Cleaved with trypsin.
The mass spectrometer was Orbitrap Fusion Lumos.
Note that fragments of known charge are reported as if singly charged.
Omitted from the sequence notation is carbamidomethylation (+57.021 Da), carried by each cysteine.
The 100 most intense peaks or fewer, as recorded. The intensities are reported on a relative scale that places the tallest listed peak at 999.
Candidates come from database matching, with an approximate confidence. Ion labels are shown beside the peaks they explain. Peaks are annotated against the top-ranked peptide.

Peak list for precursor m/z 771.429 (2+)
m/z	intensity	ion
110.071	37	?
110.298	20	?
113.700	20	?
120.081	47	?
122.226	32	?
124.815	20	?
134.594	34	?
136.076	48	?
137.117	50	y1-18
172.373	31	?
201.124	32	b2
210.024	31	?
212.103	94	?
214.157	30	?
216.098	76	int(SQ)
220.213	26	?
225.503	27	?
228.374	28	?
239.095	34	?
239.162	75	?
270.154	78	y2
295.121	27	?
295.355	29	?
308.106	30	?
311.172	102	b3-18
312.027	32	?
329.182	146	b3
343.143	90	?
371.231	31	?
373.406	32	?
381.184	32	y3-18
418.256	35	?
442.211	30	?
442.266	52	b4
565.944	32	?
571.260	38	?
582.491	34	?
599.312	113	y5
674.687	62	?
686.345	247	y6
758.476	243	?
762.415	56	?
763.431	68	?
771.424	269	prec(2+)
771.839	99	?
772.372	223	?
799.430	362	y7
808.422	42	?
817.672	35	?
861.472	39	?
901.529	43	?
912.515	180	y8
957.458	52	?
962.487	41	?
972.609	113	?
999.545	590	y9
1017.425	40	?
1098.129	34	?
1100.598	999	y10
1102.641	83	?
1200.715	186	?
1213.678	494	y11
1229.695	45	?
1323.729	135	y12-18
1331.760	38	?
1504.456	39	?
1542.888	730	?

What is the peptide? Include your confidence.
1. LSQLTSLLSSIEDK(+8.01) - 99%